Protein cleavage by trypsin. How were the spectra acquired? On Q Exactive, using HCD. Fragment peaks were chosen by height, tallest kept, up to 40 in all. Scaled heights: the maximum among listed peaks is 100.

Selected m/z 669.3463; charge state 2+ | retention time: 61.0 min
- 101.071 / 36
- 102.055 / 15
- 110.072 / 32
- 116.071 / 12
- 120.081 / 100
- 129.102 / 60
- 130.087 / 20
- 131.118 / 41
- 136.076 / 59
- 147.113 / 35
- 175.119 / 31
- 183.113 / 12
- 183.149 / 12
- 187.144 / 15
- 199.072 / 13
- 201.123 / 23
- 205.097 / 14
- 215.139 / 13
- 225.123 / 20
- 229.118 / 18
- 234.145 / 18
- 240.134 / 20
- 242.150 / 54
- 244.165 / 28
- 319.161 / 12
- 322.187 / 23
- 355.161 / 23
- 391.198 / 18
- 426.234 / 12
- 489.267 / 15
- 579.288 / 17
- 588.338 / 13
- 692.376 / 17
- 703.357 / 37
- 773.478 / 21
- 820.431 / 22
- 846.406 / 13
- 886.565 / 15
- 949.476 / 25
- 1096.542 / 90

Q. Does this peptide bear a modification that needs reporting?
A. No, there is none to report.

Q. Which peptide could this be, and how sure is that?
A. IQFEQLQEFR (prob. 99%)

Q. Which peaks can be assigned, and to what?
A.
175.119 → y1
322.187 → y2
579.288 → y4
692.376 → y5
820.431 → y6
949.476 → y7
1096.542 → y8
242.150 → b2
225.123 → b2-NH3
101.071 → Q immonium
102.055 → E immonium
120.081 → F immonium

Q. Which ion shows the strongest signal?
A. It is F immonium at m/z 120.081: the immonium ion of phenylalanine.

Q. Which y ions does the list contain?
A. y1, y2, y4, y5, y6, y7 and y8.